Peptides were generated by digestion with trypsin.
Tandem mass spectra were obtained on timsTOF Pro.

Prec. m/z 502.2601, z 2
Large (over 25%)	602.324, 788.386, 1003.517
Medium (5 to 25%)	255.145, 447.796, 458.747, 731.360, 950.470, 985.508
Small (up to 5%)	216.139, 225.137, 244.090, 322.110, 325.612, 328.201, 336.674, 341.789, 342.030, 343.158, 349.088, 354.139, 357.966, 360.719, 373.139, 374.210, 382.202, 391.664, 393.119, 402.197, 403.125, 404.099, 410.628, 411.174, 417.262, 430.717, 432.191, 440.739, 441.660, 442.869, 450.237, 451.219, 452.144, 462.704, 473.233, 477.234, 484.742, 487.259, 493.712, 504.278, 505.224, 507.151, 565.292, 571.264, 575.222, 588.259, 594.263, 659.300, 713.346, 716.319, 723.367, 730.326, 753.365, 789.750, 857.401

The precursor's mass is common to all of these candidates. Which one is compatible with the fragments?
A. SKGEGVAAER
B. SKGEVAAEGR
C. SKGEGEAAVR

The answer is SKGEGEAAVR, option C. Matching the b and y ions to the spectrum gives 5 for A, 5 for B and 8 for C.

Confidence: 99%
Peak assignments: 244.090 int GEG, 255.145 b3-H2O, 328.201 y3-NH3, 402.197 b4, 450.237 y9-NH3(2+), 458.747 y9(2+), 588.259 b6, 602.324 y6, 659.300 b7, 713.346 y7-H2O, 730.326 b8, 731.360 y7, 788.386 y8, 1003.517 prec